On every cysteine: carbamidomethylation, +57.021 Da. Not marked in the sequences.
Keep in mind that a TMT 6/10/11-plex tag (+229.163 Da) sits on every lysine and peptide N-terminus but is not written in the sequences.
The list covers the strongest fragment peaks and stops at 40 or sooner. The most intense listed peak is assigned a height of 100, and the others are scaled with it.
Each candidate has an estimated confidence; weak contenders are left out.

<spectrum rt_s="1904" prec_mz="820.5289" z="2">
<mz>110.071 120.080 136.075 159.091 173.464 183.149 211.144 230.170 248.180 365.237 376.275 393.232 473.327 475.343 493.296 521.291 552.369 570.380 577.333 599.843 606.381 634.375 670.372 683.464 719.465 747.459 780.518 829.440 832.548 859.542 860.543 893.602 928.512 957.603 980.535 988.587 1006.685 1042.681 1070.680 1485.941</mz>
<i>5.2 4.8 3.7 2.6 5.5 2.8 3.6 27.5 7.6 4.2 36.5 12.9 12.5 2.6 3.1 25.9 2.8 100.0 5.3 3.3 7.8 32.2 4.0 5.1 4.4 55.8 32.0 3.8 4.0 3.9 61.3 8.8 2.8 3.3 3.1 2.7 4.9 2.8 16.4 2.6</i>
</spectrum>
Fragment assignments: 376.275 y1 +K, 473.327 y2 +P, 570.380 y3 +P, 683.464 y4 +L, 780.518 y5 +P, 893.602 y6 +L, 1006.685 y7 +L, 393.232 b1 +Y, 521.291 b2 +Q, 634.375 b3 +I, 747.459 b4 +L, 860.543 b5 +L, 957.603 b6 +P, 1070.680 b7 +L, 552.369 y3-18, 365.237 a1, 493.296 a2, 606.381 a3, 719.465 a4, 832.548 a5, 1042.681 a7, 183.149 internal LP-28, 211.144 internal LP, 136.075 immonium Y, 230.170 cleaved tag
ID: YQILLPLPPK (0.99)
Elemental formula: C75[13C]8H136N14[15N]2O17
Monoisotopic mass: 1639.0478 Da
Intensity explained: 89%
Bond coverage: 9 of 9
Organism: Chaetomium thermophilum
Observed mass: 1639.043 Da

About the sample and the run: Material from Thermochaetoides thermophila was analysed. Sample conditions: strain: CGMCC 3.17990; material: mycelium; medium: CCM medium; time: 3 days growth; temperature: 30, 50 and 55 °C mixed in one TMT set; fraction: 18. Proteins were subjected to digestion with trypsin. For these measurements the instrument was Q Exactive Plus and fragmentation was done by HCD.